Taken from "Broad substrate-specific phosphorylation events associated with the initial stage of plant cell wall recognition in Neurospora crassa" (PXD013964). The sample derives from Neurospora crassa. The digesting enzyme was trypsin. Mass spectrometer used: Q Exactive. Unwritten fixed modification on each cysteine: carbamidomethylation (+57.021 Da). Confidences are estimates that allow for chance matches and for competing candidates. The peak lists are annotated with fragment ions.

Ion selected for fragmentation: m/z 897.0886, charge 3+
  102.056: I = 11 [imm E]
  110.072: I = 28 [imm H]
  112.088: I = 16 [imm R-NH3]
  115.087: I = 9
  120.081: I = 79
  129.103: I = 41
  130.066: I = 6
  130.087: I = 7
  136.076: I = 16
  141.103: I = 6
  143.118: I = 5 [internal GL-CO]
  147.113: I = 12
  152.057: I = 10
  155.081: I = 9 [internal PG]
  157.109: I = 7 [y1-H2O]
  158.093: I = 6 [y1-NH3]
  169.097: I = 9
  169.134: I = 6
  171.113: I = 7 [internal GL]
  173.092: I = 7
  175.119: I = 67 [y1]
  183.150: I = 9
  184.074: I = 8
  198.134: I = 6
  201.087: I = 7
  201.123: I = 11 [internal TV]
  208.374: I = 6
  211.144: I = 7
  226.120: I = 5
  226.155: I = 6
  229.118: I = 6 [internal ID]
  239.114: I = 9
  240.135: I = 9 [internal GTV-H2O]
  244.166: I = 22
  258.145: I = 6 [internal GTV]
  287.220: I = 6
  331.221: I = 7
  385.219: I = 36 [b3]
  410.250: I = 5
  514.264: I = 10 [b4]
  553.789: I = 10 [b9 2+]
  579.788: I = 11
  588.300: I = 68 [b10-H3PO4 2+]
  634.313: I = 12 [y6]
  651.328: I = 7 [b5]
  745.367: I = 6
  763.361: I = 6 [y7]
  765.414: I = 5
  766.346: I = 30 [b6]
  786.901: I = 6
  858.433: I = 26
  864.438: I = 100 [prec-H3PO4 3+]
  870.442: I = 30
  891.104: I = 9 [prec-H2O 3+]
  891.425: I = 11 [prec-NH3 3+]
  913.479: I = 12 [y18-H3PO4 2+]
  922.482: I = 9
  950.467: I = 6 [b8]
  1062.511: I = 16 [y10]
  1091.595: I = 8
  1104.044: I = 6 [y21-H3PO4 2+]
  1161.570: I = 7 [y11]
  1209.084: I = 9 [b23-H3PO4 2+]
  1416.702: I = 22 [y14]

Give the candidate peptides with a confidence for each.
1. RIDEHDIARS(+79.97)PGTVGLEETGSVDR (almost certain, 99%)

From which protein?
Trehalose-phosphatase (NCU05041, Q7RX47), residues 70 to 93.

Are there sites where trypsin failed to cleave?
The sequence shows 2: after R1 and R9.

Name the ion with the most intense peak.
m/z 864.438 is assigned as prec-H3PO4 3+, that is, the whole peptide after loss of phosphoric acid.